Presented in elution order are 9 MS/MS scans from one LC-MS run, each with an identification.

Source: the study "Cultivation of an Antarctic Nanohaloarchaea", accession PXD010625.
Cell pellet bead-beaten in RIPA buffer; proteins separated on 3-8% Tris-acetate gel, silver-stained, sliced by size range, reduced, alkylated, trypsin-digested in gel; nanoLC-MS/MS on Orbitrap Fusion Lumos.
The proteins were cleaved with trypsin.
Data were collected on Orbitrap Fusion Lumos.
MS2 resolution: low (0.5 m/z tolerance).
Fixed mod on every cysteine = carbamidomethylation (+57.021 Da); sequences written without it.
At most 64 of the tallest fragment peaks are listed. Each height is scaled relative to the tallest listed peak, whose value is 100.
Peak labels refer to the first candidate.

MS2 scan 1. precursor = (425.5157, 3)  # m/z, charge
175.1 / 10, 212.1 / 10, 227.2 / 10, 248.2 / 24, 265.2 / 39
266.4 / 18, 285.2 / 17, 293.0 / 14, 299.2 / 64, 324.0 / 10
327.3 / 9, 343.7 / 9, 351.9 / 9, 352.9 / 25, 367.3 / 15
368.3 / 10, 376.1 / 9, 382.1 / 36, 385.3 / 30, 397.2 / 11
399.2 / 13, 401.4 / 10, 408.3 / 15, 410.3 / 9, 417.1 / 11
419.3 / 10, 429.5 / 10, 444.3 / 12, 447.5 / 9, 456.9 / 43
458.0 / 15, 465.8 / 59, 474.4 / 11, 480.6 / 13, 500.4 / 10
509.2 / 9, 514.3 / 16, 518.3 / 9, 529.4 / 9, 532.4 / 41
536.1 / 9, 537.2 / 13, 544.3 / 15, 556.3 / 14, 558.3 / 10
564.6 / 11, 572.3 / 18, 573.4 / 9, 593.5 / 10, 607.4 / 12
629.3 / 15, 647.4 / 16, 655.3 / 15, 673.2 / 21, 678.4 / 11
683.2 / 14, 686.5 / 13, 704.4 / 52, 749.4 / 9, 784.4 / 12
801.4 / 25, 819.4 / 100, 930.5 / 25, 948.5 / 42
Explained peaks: y2 +TK = 248.2 | y3 +H = 385.3 | y4 +F = 532.4 | y5 +D = 647.4 | y6 +G = 704.4 | y6++ = 352.9 | y7 +D = 819.4 | y7++ = 410.3 | y8 +E = 948.5 | b2 +YY = 327.3 | y3-H2O = 367.3 | y8-H2O++ = 465.8 | a2 = 299.2 | b8++ or y4-H2O = 514.3
What it could be:
1. YYEDGDFHTK	99%
Mods: none; Calculated monoisotopic mass: 1273.5251 Da; Explained intensity: 42%; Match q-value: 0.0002

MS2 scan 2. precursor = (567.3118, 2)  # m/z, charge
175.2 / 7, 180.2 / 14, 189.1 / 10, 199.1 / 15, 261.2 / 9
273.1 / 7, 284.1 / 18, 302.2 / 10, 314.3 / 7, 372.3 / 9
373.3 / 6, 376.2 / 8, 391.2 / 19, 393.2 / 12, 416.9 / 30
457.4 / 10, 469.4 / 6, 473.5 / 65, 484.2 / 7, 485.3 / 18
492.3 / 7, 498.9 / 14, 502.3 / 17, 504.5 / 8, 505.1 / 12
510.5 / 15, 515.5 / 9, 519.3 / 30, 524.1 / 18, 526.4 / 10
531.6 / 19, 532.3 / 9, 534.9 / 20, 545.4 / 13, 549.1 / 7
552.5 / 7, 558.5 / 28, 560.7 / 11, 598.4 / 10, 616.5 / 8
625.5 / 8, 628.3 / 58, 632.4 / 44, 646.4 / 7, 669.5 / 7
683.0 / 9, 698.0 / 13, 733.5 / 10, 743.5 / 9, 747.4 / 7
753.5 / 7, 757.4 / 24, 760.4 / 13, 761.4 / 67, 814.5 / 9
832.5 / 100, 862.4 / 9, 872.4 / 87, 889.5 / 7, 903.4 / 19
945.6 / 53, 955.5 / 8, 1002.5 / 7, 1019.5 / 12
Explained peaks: y1 +R = 175.2 | y3 +SE = 391.2 | y4 +K = 519.3 | y5 +L = 632.4 | y6 +E = 761.4 | y7 +A = 832.5 | y7++ = 416.9 | y8 +L = 945.6 | y8++ = 473.5 | y9++ +T = 524.1 | b2 +ST = 189.1 | b3 +L = 302.2 | b5 +AE = 502.3 | b7 +LK = 743.5 | b3-H2O = 284.1 | b5-H2O = 484.2 | b7++ or y6-H2O++ = 372.3 | prec-H2O++ = 558.5
What it could be:
1. STLAELKSER	99%
Mods: none; Calculated monoisotopic mass: 1132.6088 Da; Explained intensity: 47%; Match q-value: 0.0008

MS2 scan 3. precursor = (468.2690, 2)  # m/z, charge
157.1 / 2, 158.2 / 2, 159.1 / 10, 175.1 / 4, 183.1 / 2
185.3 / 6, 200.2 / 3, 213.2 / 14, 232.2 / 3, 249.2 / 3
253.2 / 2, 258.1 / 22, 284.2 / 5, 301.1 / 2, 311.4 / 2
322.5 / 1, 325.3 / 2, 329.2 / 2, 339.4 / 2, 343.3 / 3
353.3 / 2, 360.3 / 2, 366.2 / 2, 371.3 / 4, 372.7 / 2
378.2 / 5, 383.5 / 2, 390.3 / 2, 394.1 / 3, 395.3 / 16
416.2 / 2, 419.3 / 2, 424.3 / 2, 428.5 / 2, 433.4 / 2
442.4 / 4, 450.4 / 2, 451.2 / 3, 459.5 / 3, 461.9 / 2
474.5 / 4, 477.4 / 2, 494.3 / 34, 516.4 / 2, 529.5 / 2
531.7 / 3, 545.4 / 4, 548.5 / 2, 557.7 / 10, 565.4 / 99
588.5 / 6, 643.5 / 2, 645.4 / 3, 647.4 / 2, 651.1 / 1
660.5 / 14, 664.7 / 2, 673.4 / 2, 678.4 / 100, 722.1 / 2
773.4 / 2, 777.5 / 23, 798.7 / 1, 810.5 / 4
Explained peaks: y1 +R = 175.1 | y2 +G = 232.2 | y3 +Y = 395.3 | y4 +V = 494.3 | y5 +A = 565.4 | y6 +L = 678.4 | y7 +V = 777.5 | b2 +SA = 159.1 | b3 +V = 258.1 | b4 +L = 371.3 | b5 +A = 442.4 | y1-H2O = 157.1 | y3-NH3 = 378.2 | y4-NH3 = 477.4 | y6-H2O = 660.5 | b4-H2O = 353.3 | a4 = 343.3
What it could be:
1. SAVLAVYGR	99%
Mods: none; Calculated monoisotopic mass: 934.5236 Da; Explained intensity: 73%; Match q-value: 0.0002

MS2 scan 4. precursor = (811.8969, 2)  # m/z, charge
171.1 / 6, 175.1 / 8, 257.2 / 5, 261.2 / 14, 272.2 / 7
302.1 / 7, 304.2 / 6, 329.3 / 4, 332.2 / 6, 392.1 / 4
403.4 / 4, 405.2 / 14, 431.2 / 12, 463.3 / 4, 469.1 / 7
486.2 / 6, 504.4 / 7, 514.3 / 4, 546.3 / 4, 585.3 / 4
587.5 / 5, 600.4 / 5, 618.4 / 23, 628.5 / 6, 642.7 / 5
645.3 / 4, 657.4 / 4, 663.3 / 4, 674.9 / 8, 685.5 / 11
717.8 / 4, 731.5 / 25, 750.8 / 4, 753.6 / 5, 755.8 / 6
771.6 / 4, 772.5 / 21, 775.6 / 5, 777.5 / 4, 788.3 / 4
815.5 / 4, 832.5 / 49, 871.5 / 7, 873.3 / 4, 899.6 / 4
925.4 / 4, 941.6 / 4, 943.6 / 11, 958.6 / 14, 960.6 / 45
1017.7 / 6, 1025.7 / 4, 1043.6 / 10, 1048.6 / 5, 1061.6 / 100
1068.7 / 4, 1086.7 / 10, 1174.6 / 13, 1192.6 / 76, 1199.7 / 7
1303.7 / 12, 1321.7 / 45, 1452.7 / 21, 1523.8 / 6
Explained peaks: y1 +R = 175.1 | y2 +E = 304.2 | y3 +T = 405.2 | y4 +V = 504.4 | y5 +N = 618.4 | y6 +L = 731.5 | y7 +T = 832.5 | y8 +Q = 960.6 | y9 +T = 1061.6 | y10 +M = 1192.6 | y11 +E = 1321.7 | y12 +M = 1452.7 | y13 +A = 1523.8 | b2 +VA = 171.1 | b3 +M = 302.1 | b4 +E = 431.2 | b6 +MT = 663.3 | y4-H2O = 486.2 | y5-H2O = 600.4 | y7-NH3 = 815.5 | y9-H2O = 1043.6 | y10-H2O = 1174.6 | y11-H2O = 1303.7 | b6-H2O = 645.3 | a4 = 403.4
What it could be:
1. VAMEMTQTLNVTER	99%
Mods: none; Calculated monoisotopic mass: 1621.7804 Da; Explained intensity: 68%; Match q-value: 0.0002

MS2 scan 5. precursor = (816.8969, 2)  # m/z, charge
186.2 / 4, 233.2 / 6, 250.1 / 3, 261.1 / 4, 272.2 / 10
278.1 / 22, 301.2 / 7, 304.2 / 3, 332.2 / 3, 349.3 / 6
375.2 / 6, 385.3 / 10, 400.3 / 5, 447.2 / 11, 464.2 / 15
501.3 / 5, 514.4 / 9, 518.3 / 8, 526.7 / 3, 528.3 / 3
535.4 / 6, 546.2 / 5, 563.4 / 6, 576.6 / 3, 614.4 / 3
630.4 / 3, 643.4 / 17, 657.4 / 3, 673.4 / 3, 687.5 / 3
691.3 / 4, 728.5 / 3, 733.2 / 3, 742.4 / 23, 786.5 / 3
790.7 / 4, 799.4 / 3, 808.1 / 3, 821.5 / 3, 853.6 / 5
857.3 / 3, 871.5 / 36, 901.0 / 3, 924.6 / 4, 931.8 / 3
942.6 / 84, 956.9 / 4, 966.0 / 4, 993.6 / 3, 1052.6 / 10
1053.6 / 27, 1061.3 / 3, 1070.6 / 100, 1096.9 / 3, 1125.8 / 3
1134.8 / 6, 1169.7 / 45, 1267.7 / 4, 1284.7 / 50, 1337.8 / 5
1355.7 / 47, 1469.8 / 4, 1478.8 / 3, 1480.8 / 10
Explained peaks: y2 +PR = 272.2 | y3 +L = 385.3 | y4 +E = 514.4 | y5 +E = 643.4 | y6 +V = 742.4 | y7 +E = 871.5 | y8 +A = 942.6 | y9 +Q = 1070.6 | y10 +V = 1169.7 | y11 +D = 1284.7 | y12 +A = 1355.7 | y13 +N = 1469.8 | b2 +YN = 278.1 | b3 +A = 349.3 | b4 +D = 464.2 | b5 +V = 563.4 | b6 +Q = 691.3 | y7-H2O = 853.6 | y8-H2O = 924.6 | y9-H2O = 1052.6 | y9-NH3 = 1053.6 | y11-NH3 = 1267.7 | y12-H2O = 1337.8 | b2-NH3 = 261.1 | b3-NH3 = 332.2 | b4-NH3 = 447.2 | b5-NH3 = 546.2 | b6-H2O = 673.4 | a2 = 250.1 | a5 = 535.4 | prec-H2O++ = 808.1
What it could be:
1. YNADVQAEVEELPR	99%
Mods: none; Calculated monoisotopic mass: 1631.7791 Da; Explained intensity: 82%; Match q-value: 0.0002

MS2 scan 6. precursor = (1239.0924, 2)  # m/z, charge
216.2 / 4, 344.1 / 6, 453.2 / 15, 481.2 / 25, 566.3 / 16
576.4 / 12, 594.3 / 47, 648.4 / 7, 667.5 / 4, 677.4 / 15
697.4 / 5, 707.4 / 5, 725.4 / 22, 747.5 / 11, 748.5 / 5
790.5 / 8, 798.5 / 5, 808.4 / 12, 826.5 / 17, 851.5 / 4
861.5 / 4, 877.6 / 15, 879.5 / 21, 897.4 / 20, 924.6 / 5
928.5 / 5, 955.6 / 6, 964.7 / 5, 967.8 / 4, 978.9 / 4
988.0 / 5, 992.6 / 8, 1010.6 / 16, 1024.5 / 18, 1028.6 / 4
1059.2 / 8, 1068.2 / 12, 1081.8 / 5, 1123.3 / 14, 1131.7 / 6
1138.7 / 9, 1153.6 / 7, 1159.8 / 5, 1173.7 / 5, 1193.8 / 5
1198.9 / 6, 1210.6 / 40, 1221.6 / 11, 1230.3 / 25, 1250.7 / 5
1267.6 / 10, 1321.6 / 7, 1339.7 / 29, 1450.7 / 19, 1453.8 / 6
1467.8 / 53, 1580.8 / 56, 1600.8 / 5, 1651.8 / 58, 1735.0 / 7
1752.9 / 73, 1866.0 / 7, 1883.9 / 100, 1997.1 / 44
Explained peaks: y6 = 677.4 | y7 +I = 790.5 | y8 +S = 877.6 | y9 +F = 1024.5 | y10 +E = 1153.6 | y11 +G = 1210.6 | y12 +E = 1339.7 | y13 +Q = 1467.8 | y14 +I = 1580.8 | y15 +A = 1651.8 | y16 +T = 1752.9 | y17 +M = 1883.9 | y18 +L = 1997.1 | y20++ +QH = 1131.7 | b2 +SQ = 216.2 | b3 +Q = 344.1 | b4 +H = 481.2 | b5 +L = 594.3 | b6 +M = 725.4 | b7 +T = 826.5 | b8 +A = 897.4 | b9 +I = 1010.6 | b10 +Q = 1138.7 | b11 +E = 1267.6 | b13 +GE = 1453.8 | b14 +F = 1600.8 | y12-H2O = 1321.6 | y13-NH3 = 1450.7 | y16-H2O = 1735.0 | y17-H2O = 1866.0 | b6-H2O = 707.4 | b7-H2O = 808.4 | b8-H2O = 879.5 | b9-H2O = 992.6 | b11-NH3 = 1250.7 | a4 = 453.2 | a5 = 566.3 | a6 = 697.4 | a7 = 798.5 | y5 or b5-H2O = 576.4 | prec-H2O++ = 1230.3
What it could be:
1. SQQHLMTAIQEGEFSITGQSER	99%
Mods: none; Calculated monoisotopic mass: 2476.1653 Da; Explained intensity: 86%; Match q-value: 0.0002

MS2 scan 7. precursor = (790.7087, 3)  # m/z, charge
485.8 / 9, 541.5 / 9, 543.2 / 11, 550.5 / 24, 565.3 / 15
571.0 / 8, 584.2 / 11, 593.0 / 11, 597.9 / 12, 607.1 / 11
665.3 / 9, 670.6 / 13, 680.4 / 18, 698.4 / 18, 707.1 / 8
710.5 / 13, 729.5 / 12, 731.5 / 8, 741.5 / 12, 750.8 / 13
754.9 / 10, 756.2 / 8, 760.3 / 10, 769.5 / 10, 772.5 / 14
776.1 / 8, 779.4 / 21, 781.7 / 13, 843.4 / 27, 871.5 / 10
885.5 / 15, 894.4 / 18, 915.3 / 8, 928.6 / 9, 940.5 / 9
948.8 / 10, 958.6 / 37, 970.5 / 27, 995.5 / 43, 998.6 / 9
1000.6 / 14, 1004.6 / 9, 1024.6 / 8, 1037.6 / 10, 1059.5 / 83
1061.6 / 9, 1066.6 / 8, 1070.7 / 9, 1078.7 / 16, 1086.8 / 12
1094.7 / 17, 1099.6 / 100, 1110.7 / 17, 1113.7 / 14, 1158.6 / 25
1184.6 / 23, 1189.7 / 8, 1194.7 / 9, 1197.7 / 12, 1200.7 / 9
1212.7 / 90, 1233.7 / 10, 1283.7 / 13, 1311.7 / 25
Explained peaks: y5 = 565.3 | y6 +D = 680.4 | y7 +Y = 843.4 | y8 +D = 958.6 | y9 +T = 1059.5 | y10 +V = 1158.6 | y19++ = 1078.7 | b9 = 970.5 | b9++ = 485.8 | b10 +E = 1099.6 | b10++ = 550.5 | b11 +L = 1212.7 | b11++ = 607.1 | b12 +V = 1311.7 | b13++ +T = 707.1 | y8-H2O = 940.5 | b10-H2O++ = 541.5 | b11-H2O = 1194.7 | b11-H2O++ = 597.9 | b14-NH3++ = 756.2
What it could be:
1. VDDALRQGDELVTDYDSM[+15.9949]IAK	99%
Mods: oxidation on M18; Calculated monoisotopic mass: 2369.1057 Da; Explained intensity: 51%; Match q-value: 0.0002

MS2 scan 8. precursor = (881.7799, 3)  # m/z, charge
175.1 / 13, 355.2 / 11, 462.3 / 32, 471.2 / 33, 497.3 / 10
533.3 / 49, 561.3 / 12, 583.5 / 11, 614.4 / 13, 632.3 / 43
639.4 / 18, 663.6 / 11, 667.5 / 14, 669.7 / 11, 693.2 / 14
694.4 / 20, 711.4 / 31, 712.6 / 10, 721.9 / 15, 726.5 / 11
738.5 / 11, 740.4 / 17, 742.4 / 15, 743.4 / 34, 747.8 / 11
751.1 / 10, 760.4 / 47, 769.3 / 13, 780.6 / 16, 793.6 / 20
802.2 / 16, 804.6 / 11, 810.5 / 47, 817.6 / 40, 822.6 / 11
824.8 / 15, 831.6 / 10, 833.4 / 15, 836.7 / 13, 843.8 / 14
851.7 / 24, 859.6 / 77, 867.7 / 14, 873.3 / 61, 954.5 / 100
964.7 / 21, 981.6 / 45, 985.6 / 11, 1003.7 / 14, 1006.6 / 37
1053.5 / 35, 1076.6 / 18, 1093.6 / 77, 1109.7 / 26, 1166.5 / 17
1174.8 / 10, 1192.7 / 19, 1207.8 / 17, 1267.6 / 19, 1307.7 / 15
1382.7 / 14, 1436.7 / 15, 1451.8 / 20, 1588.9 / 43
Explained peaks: y5 = 462.3 | y6 +A = 533.3 | y7 +V = 632.3 | y8 +Q = 760.4 | y9 +V = 859.6 | y10 +F = 1006.6 | y11 +S = 1093.6 | y12 +V = 1192.7 | y13 +D = 1307.7 | y14 +E = 1436.7 | b4 = 355.2 | b6 +LD = 583.5 | b7 +Q = 711.4 | b8 +V = 810.5 | b10 +GN = 981.6 | b12 +PE = 1207.8 | b14 +ED = 1451.8 | b14++ = 726.5 | y7-H2O = 614.4 | y8-H2O = 742.4 | y8-NH3 = 743.4 | y11-NH3 = 1076.6 | b7-NH3 = 694.4 | b8-NH3 = 793.6 | b7 M+1 = 712.6
What it could be:
1. VAALLDQVGNPEEDVSFVQVAGSNGK	99%
Mods: none; Calculated monoisotopic mass: 2642.3188 Da; Explained intensity: 48%; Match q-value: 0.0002

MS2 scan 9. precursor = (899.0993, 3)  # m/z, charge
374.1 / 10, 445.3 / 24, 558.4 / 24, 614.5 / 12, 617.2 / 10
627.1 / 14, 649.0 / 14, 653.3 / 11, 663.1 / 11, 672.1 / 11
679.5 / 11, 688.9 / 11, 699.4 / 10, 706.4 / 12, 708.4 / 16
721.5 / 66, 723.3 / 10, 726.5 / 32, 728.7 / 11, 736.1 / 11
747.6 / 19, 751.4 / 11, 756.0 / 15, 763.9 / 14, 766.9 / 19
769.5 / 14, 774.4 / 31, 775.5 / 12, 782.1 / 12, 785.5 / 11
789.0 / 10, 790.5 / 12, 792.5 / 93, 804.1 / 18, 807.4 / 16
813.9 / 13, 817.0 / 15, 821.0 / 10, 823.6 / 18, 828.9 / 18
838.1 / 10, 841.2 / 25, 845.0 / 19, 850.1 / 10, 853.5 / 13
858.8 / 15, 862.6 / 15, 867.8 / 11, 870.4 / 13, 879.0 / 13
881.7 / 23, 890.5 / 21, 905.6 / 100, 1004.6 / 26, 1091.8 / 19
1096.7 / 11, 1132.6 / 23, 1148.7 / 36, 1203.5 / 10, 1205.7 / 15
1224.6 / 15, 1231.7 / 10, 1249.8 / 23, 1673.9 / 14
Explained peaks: y3 +QAR = 374.1 | y4 +A = 445.3 | y5 +L = 558.4 | y6 +Y = 721.5 | y7 +A = 792.5 | y8 +I = 905.6 | y10 +SV = 1091.8 | y11 +G = 1148.7 | y12 +T = 1249.8 | b7 = 726.5 | b10 +DYQ = 1132.6 | b11 +A = 1203.5 | b7-H2O = 708.4 | b14++ or y7-H2O = 774.4 | y9 or b9 = 1004.6
What it could be:
1. IEDGPDVDYQADQTGSVIAYLAQAR	99%
Mods: none; Calculated monoisotopic mass: 2694.2773 Da; Explained intensity: 44%; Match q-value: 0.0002